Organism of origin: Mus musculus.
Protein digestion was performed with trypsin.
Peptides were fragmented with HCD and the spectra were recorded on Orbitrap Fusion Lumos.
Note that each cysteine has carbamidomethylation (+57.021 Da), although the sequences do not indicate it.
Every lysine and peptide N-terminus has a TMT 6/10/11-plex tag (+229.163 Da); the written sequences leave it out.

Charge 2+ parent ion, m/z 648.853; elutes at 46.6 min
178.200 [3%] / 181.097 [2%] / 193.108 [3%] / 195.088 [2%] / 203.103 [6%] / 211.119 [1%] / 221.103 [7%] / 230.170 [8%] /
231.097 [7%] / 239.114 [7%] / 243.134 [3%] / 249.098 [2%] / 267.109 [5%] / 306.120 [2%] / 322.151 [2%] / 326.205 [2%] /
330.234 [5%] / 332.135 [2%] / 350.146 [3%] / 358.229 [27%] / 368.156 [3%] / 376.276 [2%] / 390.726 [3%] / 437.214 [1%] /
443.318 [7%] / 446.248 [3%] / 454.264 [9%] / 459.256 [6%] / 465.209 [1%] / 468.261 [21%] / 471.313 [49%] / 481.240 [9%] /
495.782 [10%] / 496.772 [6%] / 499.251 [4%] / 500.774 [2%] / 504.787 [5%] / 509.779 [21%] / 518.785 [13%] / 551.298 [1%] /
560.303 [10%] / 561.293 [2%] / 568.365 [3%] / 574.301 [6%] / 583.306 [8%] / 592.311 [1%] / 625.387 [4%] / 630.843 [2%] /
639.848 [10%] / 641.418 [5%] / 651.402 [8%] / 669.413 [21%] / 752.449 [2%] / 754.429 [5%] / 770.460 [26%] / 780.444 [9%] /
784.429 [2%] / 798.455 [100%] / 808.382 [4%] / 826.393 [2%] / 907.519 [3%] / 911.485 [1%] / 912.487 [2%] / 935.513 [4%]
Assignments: int(TE-CO) (203.103), int(HT-CO) (211.119), int(HT-H2O) (221.103), whole tag (230.170), int(TE) (231.097), int(HT) (239.114), y2-H2O+ (243.134), int(EH-H2O) (249.098), int(EH) (267.109), a1+ (330.234), int(TEH-H2O) (350.146), b1+ (358.229), int(TEH) (368.156), a2+ (443.318), b6-H2O++ (459.256), int(PTEH) (465.209), b6++ (468.261), b2+ (471.313), y4-H2O+ (481.240), y4+ (499.251), b7-H2O++ (509.779), b7++ (518.785), b3+ (568.365), b8-H2O++ (574.301), b8++ (583.306), precursor-H2O++ (639.848), a4+ (641.418), b4-H2O+ (651.402), b4+ (669.413), a5+ (770.460), b5-H2O+ (780.444), b5+ (798.455), y7-H2O+ (808.382), y7+ (826.393), a6+ (907.519), b6+ (935.513)
Assignment: QLPTEHTEL - secure
Species: Mus musculus
Observed mass: 1295.691 Da
Residues the ladder does not order: none